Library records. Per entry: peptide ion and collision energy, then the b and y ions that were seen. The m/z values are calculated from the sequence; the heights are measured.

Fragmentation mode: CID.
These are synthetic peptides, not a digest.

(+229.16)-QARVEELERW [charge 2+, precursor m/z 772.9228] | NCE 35
Peak: 358.229, Intensity: 9 = b1
Peak: 361.198, Intensity: 31 = y2
Peak: 407.243, Intensity: 5 = b5++
Peak: 429.266, Intensity: 6 = b2
Peak: 471.764, Intensity: 5 = b6++
Peak: 490.241, Intensity: 3 = y3
Peak: 528.306, Intensity: 10 = b7++
Peak: 558.793, Intensity: 3 = y8++
Peak: 585.367, Intensity: 19 = b3
Peak: 592.827, Intensity: 22 = b8++
Peak: 594.312, Intensity: 8 = y9++
Peak: 603.325, Intensity: 54 = y4
Peak: 670.878, Intensity: 100 = b9++
Peak: 684.435, Intensity: 6 = b4
Peak: 732.367, Intensity: 42 = y5
Peak: 813.478, Intensity: 47 = b5
Peak: 861.410, Intensity: 6 = y6
Peak: 942.521, Intensity: 56 = b6
Peak: 960.479, Intensity: 13 = y7
Peak: 1055.605, Intensity: 8 = b7
Peak: 1116.580, Intensity: 1 = y8
Peak: 1184.647, Intensity: 59 = b8
Peak: 1187.617, Intensity: 3 = y9

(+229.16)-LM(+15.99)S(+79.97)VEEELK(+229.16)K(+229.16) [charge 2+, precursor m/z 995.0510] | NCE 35
Peak: 343.254, Intensity: 15 = b1
Peak: 376.276, Intensity: 30 = y1
Peak: 490.290, Intensity: 12 = b2
Peak: 552.855, Intensity: 3 = y5++
Peak: 617.376, Intensity: 2 = y6++
Peak: 657.288, Intensity: 2 = b3
Peak: 666.911, Intensity: 6 = y7++
Peak: 733.534, Intensity: 42 = y2
Peak: 750.410, Intensity: 26 = y8++
Peak: 756.356, Intensity: 2 = b4
Peak: 807.417, Intensity: 100 = b9++
Peak: 823.927, Intensity: 4 = y9++
Peak: 846.618, Intensity: 43 = y3
Peak: 885.399, Intensity: 31 = b5
Peak: 975.660, Intensity: 29 = y4
Peak: 1014.442, Intensity: 9 = b6
Peak: 1104.703, Intensity: 38 = y5
Peak: 1143.484, Intensity: 16 = b7
Peak: 1233.745, Intensity: 33 = y6
Peak: 1256.568, Intensity: 14 = b8
Peak: 1332.814, Intensity: 38 = y7
Peak: 1499.812, Intensity: 3 = y8
Peak: 1613.826, Intensity: 9 = b9
Peak: 1646.848, Intensity: 5 = y9

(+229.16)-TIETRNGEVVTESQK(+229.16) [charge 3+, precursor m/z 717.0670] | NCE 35
Peak: 331.218, Intensity: 11 = b1
Peak: 376.276, Intensity: 22 = y1
Peak: 415.750, Intensity: 5 = b5++
Peak: 444.302, Intensity: 8 = b2
Peak: 472.772, Intensity: 5 = b6++
Peak: 501.283, Intensity: 5 = b7++
Peak: 504.334, Intensity: 11 = y2
Peak: 565.804, Intensity: 32 = b8++
Peak: 573.345, Intensity: 46 = b3
Peak: 574.822, Intensity: 19 = y8++
Peak: 591.366, Intensity: 38 = y3
Peak: 603.332, Intensity: 5 = y9++
Peak: 615.338, Intensity: 19 = b9++
Peak: 660.354, Intensity: 5 = y10++
Peak: 664.872, Intensity: 30 = b10++
Peak: 674.392, Intensity: 16 = b4
Peak: 738.404, Intensity: 5 = y11++
Peak: 779.917, Intensity: 38 = b12++
Peak: 788.928, Intensity: 100 = y12++
Peak: 821.457, Intensity: 30 = y5
Peak: 823.433, Intensity: 14 = b13++
Peak: 830.493, Intensity: 3 = b5
Peak: 853.450, Intensity: 8 = y13++
Peak: 887.463, Intensity: 22 = b14++
Peak: 909.992, Intensity: 19 = y14++
Peak: 920.525, Intensity: 16 = y6
Peak: 1001.558, Intensity: 3 = b7
Peak: 1019.593, Intensity: 14 = y7
Peak: 1130.600, Intensity: 3 = b8
Peak: 1205.657, Intensity: 3 = y9
Peak: 1328.737, Intensity: 3 = b10